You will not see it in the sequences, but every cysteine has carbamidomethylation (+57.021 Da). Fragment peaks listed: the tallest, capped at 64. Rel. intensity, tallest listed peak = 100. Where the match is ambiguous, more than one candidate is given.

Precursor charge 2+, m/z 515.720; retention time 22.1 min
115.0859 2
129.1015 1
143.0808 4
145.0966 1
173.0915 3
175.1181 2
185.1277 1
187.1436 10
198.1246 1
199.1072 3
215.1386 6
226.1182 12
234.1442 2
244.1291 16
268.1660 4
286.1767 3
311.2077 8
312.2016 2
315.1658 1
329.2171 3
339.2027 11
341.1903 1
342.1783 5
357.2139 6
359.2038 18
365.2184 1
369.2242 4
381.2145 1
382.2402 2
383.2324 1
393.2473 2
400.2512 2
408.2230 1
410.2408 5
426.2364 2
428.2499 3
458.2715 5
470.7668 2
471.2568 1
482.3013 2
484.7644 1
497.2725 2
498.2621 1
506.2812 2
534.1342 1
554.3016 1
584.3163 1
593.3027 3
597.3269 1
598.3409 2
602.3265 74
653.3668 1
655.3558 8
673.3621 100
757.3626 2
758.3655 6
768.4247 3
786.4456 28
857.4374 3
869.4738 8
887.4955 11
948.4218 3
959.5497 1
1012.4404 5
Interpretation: QCM[+15.9949]DVFSK
Match probability: 90%
Molecular formula: C42H67N11O15S2
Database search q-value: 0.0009
Measured neutral mass: 1029.425 Da
Order not shown by the fragments: Q1-V5, S7-K8
Assigned peaks: 234.1442 y2; 381.2145 y3; 534.1342 b4-NH3; 129.1015 y1-H2O

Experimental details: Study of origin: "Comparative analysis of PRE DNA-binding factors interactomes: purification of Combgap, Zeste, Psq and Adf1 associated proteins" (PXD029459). The sample originates from Drosophila melanogaster. Protease used: trypsin. MS instrument: Orbitrap Fusion Lumos.